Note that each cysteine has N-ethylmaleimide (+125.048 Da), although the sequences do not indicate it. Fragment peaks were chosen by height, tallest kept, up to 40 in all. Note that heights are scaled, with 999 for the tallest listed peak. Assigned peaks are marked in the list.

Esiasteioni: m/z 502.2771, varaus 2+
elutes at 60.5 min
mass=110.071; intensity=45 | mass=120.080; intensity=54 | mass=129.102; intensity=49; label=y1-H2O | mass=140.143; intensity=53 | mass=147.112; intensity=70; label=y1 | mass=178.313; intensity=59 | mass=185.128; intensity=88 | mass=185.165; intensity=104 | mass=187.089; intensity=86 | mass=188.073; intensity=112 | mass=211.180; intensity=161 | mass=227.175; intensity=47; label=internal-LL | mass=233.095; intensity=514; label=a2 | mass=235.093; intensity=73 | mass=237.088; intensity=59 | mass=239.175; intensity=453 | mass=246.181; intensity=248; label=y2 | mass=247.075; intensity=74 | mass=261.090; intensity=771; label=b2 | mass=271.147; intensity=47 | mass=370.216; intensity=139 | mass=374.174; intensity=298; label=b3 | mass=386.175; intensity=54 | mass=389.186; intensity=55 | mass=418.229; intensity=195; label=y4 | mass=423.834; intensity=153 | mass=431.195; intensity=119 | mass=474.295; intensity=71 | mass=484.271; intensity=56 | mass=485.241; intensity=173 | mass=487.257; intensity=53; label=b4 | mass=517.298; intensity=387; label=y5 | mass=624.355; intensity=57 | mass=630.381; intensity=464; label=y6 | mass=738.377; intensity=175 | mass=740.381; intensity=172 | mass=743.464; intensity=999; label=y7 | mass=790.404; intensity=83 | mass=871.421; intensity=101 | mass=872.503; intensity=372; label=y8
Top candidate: MELLVGDVK
Probability correct: 99%
Not ruled out: n/a
Modified residues: none
Theoretical neutral mass: 1002.5420 Da
Precursor error: -2.3 ppm
Explained intensity: 61%
Bonds covered: 7 of 8
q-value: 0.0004
Precursor neutral mass: 1002.540 Da
Residues whose order the peaks leave open: G6-D7

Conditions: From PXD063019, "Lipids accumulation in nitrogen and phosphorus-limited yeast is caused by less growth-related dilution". Species listed for the study: Yarrowia lipolytica and Rhodotorula toruloides. Experimental condition: strain: IFO0880; material: cells; method: label-free data-dependent acquisition, Orbitrap Fusion Lumos. Protease for the digest: trypsin. The experiment used HCD for fragmentation.